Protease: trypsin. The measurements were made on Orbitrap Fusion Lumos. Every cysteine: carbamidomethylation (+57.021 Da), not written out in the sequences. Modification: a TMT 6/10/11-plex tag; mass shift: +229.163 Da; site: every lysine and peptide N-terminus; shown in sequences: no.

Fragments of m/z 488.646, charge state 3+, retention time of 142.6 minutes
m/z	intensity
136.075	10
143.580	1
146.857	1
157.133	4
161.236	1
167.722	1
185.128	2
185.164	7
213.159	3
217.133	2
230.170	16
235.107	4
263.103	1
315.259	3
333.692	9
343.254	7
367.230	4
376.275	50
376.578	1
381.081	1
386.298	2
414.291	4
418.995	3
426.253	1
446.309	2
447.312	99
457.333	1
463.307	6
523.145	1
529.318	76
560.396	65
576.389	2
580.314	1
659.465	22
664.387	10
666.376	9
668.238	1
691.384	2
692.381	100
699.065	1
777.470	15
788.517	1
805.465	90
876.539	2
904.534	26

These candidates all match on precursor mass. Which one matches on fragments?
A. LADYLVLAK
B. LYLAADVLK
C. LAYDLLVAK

Option A. Compare the matched b and y ions: 10 for A, 2 for B and 7 for C.

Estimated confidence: secure, 99%
Labelled peaks: 136.075 -> immonium Y | 157.133 -> int LA-CO | 185.128 -> int LA | 185.164 -> int LV-CO | 213.159 -> int LV | 230.170 -> intact tag | 315.259 -> a1 | 343.254 -> b1 | 376.275 -> y1 | 386.298 -> a2 | 414.291 -> b2 | 447.312 -> y2 | 529.318 -> b3 | 560.396 -> y3 | 659.465 -> y4 | 664.387 -> a4 | 692.381 -> b4 | 777.470 -> a5 | 805.465 -> b5 | 876.539 -> a6 | 904.534 -> b6